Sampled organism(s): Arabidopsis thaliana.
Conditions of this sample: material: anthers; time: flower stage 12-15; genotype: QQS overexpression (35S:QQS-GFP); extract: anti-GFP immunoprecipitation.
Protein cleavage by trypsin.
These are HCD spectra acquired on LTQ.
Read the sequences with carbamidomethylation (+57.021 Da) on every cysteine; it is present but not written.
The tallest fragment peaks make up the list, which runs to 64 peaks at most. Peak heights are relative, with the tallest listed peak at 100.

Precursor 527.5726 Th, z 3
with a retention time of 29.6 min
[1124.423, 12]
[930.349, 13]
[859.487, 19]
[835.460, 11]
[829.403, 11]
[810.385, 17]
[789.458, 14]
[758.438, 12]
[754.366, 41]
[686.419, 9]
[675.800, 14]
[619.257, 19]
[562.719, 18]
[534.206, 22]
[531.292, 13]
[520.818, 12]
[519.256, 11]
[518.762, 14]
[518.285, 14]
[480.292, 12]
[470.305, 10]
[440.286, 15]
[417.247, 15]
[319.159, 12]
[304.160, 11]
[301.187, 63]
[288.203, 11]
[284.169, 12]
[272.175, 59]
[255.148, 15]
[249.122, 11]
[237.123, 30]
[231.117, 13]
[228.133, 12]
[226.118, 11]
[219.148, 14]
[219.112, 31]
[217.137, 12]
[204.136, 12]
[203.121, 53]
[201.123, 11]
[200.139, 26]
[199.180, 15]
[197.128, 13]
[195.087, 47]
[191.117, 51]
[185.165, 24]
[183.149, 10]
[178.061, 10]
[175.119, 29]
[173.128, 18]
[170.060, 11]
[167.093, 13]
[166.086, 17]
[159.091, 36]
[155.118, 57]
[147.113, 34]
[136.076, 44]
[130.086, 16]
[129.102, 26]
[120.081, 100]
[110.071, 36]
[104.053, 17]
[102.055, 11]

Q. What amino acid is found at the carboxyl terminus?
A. Lysine, written K.

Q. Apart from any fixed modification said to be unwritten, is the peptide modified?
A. The answer is no.

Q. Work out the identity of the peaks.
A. 104.053 (M immonium); 110.071 (H immonium); 129.102 (y_1-H2O); 130.086 (y_1-NH3); 136.076 (Y immonium); 147.113 (y_1); 203.121 (a_2); 231.117 (b_2); 319.159 (y_3); 534.206 (y_9++); 562.719 (y_10++); 619.257 (y_11++); 675.800 (y_12++); 930.349 (y_8); 1124.423 (y_10)

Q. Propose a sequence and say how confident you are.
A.
1. VMLLGHDDSYMGDK (0.99)

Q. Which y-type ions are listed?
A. y1, y3, y8, y9, y10, y11 and y12.

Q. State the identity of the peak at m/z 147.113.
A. m/z 147.113 = y_1; the last residue (K), charge 1+.

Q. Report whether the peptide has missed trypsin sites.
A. Missed cleavages: none.

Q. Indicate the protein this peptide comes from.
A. Probable pectate lyase 4 (At1g30350, Q9C8G4), residues 216 to 229 (other genes whose proteins hold it: 3).